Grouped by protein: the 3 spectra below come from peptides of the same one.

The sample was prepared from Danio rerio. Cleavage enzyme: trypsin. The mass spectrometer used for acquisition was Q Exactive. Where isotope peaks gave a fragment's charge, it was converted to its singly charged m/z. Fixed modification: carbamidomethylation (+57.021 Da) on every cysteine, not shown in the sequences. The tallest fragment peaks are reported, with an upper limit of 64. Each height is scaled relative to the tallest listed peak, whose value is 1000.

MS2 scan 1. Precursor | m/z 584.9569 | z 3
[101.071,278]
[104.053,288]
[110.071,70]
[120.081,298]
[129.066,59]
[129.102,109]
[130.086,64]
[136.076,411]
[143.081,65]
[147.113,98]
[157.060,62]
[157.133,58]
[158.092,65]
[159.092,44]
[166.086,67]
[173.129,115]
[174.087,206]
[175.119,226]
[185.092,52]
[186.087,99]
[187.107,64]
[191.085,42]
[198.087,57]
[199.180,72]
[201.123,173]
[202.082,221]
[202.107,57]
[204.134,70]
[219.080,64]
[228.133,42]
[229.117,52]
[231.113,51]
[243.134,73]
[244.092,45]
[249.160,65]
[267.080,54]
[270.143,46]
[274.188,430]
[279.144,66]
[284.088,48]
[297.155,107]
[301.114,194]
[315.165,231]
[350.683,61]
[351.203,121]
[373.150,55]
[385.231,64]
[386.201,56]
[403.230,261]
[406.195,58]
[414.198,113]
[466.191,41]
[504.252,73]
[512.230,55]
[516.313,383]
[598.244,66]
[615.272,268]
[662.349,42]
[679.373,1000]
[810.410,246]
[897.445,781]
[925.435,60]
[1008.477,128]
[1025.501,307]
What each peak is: 101.07 = imm. Q | 104.05 = imm. M | 136.08 = imm. Y | 158.09 = y1-17 | 173.13 = int SI-28 | 174.09 = a2 | 175.12 = y1 | 186.09 = int GQ | 191.09 = int SM-28 | 201.12 = int SI | 202.08 = b2 | 219.08 = int SM | 229.12 = int DI | 243.13 = int LE | 244.09 = int QD | 274.19 = y2 | 297.16 = b3-18 | 301.11 = int GQD | 315.17 = b3 | 386.20 = y3-17 | 403.23 = y3 | 406.20 = int YLE | 414.20 = int IGQD | 504.25 = y8-18(2+) | 516.31 = y4 | 598.24 = b6-17 | 615.27 = b6 | 662.35 = y5-17 | 679.37 = y5 | 810.41 = y6 | 897.45 = y7 | 925.44 = b9-18 | 1008.48 = y8-17 | 1025.50 = y8
Best match: NSIGQDIQSMYLEVR
Probability: 99%

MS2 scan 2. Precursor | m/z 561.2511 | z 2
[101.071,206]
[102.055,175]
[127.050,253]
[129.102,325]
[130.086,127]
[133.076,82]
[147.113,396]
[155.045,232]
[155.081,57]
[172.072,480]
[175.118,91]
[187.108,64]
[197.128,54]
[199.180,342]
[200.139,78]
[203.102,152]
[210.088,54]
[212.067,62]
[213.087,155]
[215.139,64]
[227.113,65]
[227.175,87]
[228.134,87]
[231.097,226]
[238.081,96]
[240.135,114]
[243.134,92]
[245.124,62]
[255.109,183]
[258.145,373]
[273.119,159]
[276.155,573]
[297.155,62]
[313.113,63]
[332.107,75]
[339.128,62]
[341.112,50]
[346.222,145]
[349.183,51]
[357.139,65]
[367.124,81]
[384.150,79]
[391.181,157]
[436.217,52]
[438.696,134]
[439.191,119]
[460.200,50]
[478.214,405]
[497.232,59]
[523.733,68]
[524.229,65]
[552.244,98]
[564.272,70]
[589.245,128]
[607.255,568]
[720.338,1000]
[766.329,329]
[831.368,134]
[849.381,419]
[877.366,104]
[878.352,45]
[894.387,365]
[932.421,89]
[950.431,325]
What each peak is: 102.06 = imm. E | 129.10 = y1-18 | 130.09 = y1-17 | 147.11 = y1 | 155.05 = b2-17 | 172.07 = b2 | 203.10 = int TE-28 | 213.09 = int TE-18 | 215.14 = int EL-28 | 231.10 = int TE | 243.13 = int EL | 245.12 = a3 | 255.11 = b3-18 | 258.15 = y2-18 | 273.12 = b3 | 276.16 = y2 | 332.11 = int ESD | 384.15 = b4-18 | 391.18 = y3 | 460.20 = y4-18 | 478.21 = y4 | 497.23 = b5-18 | 523.73 = y9-18(2+) | 524.23 = y9-17(2+) | 552.24 = parent-18(2+) | 589.25 = y5-18 | 607.26 = y5 | 720.34 = y6 | 831.37 = y7-18 | 849.38 = y7 | 932.42 = y8-18 | 950.43 = y8
Best match: GNTELESDEK
Probability: 99%

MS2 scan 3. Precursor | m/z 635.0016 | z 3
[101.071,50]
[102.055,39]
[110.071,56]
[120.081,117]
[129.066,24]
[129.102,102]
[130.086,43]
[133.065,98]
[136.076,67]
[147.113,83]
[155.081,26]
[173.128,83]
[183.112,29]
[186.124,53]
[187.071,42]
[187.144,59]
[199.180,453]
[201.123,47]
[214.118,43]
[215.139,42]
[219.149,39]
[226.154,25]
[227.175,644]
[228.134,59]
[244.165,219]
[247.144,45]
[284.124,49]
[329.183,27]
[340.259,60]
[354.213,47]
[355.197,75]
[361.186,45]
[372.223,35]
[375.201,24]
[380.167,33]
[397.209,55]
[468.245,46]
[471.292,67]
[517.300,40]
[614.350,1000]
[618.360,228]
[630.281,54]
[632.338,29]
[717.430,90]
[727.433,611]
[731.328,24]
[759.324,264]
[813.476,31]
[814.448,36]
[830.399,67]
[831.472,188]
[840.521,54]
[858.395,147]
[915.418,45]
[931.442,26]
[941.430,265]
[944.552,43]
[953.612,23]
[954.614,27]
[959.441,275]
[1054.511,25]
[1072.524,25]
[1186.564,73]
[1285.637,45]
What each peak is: 101.07 = a2 | 102.06 = imm. E | 120.08 = imm. F | 129.07 = b2 | 129.10 = y1-18 | 130.09 = y1-17 | 147.11 = y1 | 226.15 = y2-18 | 244.17 = y2 | 329.18 = int TLN | 354.21 = y3-18 | 355.20 = y3-17 | 361.19 = int NVF | 372.22 = y3 | 375.20 = int FVQ | 380.17 = b7(2+) | 471.29 = y4 | 618.36 = y5 | 630.28 = b6 | 717.43 = y6 | 731.33 = a7 | 759.32 = b7 | 814.45 = y7-17 | 830.40 = a8 | 831.47 = y7 | 858.40 = b8 | 931.44 = a9 | 941.43 = b9-18 | 944.55 = y8 | 959.44 = b9 | 1054.51 = b10-18 | 1072.52 = b10 | 1186.56 = b11 | 1285.64 = b12
Best match: AGERSEEVTLNVFVQPK
Probability: 99%

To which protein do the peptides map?
Neural cell adhesion molecule 1a isoform X1 (ncam1a, A0AB32TEP5).

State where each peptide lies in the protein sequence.
GNTELESDEK (247-256), AGERSEEVTLNVFVQPK (287-303), NSIGQDIQSMYLEVR (393-407).

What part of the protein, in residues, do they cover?
The covered part amounts to 42 of 993 residues (4%).